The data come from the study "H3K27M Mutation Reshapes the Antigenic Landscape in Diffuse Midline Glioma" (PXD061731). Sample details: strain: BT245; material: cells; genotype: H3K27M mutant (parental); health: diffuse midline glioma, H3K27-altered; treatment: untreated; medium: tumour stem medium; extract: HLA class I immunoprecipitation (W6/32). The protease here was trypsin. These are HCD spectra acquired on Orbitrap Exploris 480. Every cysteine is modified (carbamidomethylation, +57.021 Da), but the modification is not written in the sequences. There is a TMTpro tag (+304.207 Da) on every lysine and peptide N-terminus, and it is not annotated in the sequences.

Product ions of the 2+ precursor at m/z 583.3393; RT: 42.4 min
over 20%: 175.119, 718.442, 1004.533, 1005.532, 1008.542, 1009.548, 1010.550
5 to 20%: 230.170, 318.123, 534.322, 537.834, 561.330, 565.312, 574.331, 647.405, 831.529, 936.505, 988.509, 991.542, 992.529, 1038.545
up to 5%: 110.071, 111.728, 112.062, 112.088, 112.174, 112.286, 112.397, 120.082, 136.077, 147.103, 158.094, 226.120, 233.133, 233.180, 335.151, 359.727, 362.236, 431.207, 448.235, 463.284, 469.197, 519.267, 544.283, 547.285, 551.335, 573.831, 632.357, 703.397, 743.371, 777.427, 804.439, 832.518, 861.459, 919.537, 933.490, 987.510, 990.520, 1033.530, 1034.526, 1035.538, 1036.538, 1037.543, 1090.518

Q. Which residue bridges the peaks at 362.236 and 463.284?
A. The residue mass of threonine (T) is 101.048, which matches the gap of 101.048.

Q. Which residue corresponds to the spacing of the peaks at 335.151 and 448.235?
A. The gap equals 113.084 and corresponds to leucine or isoleucine (L/I), which has a residue mass of 113.084.

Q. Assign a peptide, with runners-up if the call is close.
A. GTAIAICR [0.99]

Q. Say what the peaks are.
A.
| m/z | ion |
|---|---|
| 718.44 | b5+ |
| 175.12 | y1+ |
| 318.12 | y2-NH3+ |
| 647.41 | b4+ |
| 831.53 | b6+ |
| 534.32 | b3+ |
| 574.33 | prec-H2O++ |
| 519.27 | y4+ |
| 463.28 | b2+ |
| 431.21 | y3-NH3+ |
| 703.40 | y6+ |
| 804.44 | y7+ |
| 632.36 | y5+ |
| 112.09 | Imm-R-NH3 |
| 335.15 | y2+ |
| 158.09 | y1-NH3+ |
| 448.24 | y3+ |
| 362.24 | b1+ |
| 832.52 | b6+ isotope |

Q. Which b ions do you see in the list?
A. b1, b2, b3, b4, b5 and b6.

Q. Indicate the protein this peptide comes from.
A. Sarcoplasmic/endoplasmic reticulum calcium ATPase 1 (ATP2A1, O14983), residues 630 to 637.

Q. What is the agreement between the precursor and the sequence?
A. By calculation the m/z is 583.3378, which means an error of +2.6 ppm.

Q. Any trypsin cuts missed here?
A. The peptide contains none.